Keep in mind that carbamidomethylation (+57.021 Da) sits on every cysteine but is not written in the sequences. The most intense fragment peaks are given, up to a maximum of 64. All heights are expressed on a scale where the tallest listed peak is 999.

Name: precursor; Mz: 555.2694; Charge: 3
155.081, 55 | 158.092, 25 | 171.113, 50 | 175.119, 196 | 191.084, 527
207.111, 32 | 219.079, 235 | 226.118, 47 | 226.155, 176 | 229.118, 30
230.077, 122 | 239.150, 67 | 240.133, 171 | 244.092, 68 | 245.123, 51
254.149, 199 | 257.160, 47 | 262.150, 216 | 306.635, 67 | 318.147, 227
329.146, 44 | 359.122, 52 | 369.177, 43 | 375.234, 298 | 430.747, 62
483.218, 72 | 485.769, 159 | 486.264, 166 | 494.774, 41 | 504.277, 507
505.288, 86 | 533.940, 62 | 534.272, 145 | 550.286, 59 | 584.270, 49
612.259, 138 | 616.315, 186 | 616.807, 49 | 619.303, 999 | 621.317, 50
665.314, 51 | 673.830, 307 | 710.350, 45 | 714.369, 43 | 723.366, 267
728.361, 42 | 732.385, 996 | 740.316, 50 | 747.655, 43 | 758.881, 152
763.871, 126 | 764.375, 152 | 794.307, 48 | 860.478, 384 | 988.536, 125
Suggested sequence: no reliable match
Observed mass: 1662.786 Da

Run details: The sample: organism: Trichodesmium; material: colonies of mixed morphology; setting: open ocean surface, subtropical Atlantic; extract: SDS protein extract, tryptic digest. Protease used: trypsin. Mass spectrometer used: Q Exactive HF.